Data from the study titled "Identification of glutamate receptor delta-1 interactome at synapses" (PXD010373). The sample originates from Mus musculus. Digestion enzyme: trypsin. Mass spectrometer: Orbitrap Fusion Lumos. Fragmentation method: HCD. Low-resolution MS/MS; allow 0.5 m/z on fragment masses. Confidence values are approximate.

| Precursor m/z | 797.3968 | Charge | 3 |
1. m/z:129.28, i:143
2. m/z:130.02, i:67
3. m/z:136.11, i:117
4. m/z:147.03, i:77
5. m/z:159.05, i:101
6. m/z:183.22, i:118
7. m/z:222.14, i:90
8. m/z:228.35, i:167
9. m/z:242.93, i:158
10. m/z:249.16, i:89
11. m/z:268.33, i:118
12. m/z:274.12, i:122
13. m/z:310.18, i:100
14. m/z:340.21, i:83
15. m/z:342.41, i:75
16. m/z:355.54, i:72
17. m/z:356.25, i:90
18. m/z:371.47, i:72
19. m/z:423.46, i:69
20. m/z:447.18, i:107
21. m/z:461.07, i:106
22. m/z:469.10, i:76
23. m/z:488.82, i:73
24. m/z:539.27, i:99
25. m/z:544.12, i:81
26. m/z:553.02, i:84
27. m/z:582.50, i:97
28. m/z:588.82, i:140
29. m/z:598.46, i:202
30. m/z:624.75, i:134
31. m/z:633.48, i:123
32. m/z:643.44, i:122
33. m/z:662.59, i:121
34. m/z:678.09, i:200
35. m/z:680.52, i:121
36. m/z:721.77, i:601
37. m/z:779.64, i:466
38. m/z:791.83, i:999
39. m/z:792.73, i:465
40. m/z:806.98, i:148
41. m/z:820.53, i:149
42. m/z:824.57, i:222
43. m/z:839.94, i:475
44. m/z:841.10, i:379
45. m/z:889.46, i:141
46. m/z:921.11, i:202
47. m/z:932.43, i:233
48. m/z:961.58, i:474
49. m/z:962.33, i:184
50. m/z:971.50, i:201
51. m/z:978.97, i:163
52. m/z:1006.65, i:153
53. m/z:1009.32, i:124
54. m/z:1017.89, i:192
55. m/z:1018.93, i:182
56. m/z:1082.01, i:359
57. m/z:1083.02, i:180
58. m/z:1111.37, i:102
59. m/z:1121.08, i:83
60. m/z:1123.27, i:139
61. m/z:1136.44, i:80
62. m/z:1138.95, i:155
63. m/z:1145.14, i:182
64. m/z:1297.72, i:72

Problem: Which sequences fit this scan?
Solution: LNQLENPPQRDEDHAPEFIK
Match probability: 99%
Alternatives: nothing close

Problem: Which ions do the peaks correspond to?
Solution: y1-H2O+ (129.28), y1+ (147.03), b2+ (228.35), b3+ (356.25), b5+ (598.46), y5+ (633.48), y18+++ (721.77), y7-NH3+ (824.57), y14++ (839.94), b8-NH3+ (889.46), y16++ (961.58), a9+ (1006.65), y17-H2O++ (1009.32), y18++ (1082.01)

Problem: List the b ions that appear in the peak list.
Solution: b2, b3 and b5.

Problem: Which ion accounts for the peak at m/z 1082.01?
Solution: m/z 1082.01 is labelled y18++, which refers to the last 18 residues (QLENPPQRDEDHAPEFIK), charge 2+.

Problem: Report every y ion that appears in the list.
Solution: y1, y5, y14, y16 and y18.